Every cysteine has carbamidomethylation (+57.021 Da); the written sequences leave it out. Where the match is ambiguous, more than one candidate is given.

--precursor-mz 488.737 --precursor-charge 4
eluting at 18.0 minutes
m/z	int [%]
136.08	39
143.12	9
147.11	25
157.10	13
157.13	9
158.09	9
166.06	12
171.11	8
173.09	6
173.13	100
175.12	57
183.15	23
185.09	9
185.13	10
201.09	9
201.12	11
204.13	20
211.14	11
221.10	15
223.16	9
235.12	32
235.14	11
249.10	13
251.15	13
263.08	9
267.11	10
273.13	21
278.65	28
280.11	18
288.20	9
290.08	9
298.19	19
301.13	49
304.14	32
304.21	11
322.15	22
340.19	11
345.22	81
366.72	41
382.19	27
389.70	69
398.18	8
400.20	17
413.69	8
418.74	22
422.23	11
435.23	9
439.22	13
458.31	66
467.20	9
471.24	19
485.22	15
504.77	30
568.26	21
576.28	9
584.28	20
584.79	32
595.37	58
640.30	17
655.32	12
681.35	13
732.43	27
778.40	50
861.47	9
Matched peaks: 136.08: immonium Y, 143.12: int(VA-28), 157.10: a2, 158.09: y1-17, 171.11: int(VA), 173.09: int(AE-28), 175.12: y1, 185.09: b2, 201.09: int(AE), 223.16: int(HI-28), 235.12: int(PH), 249.10: int(EH-18), 251.15: int(HI), 267.11: int(EH), 273.13: int(HY-28), 288.20: y2, 290.08: int(EC), 298.19: y5^2+, 301.13: int(HY), 304.14: b3-18, 322.15: b3, 345.22: y3, 366.72: y6^2+, 398.18: int(PHY), 400.20: int(HYV), 422.23: y7-18^2+, 458.31: y4, 467.20: b4-18, 471.24: int(HYVA), 485.22: b4, 504.77: y8^2+, 576.28: y9-17^2+, 584.28: b5, 584.79: y9^2+, 595.37: y5, 640.30: y10-18^2+, 655.32: b6, 732.43: y6, 861.47: y7
Possible identities: {"SPHYVAECFEHHIGIR": "99%"}
Mods: only the fixed ones | Monoisotopic mass: 1950.9159 Da | Backbone bonds with an ion: 14 of 15 | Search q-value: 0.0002 | Precursor neutral mass: 1950.919 Da | Stretches of unproven order: S1-P2

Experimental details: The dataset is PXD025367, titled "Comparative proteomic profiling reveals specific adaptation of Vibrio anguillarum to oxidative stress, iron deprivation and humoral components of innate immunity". Source species: Vibrio anguillarum. Digestion protease: trypsin. Data were collected with HCD fragmentation on Q Exactive.